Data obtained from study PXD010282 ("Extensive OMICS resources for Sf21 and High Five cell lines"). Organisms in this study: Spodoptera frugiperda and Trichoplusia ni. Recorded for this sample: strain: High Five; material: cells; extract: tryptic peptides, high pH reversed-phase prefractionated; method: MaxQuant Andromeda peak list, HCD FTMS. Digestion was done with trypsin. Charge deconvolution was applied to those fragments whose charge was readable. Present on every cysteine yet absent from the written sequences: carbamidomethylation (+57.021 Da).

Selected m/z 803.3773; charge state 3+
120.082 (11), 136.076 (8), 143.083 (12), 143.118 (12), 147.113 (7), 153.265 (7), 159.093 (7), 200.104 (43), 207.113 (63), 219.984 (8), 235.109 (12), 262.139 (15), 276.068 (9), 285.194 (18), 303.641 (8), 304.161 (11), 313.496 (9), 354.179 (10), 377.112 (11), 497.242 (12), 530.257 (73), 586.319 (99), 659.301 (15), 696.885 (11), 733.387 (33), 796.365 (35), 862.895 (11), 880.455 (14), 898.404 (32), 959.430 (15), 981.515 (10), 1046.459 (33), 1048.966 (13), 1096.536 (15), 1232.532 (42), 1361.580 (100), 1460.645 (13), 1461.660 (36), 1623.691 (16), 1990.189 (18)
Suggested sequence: AAGLNSVATYVEWSYHEPEER [firm]
Theoretical neutral mass: 2407.1081 Da
Precursor mass error: +0.8 ppm
Protein: Beta-galactosidase (LOC113504558, A0A7E5WQU6)
Species: Trichoplusia ni
Measured neutral mass: 2407.110 Da
Marked peaks:
136.076	Imm-Y
143.083	b2
159.093	Imm-W
200.104	b3
304.161	y2
497.242	b6-NH3
530.257	y4
659.301	y5
796.365	y6
862.895	y13^2+
898.404	y14^2+
959.430	y7
1046.459	y8
1232.532	y9
1361.580	y10
1460.645	y11
1623.691	y12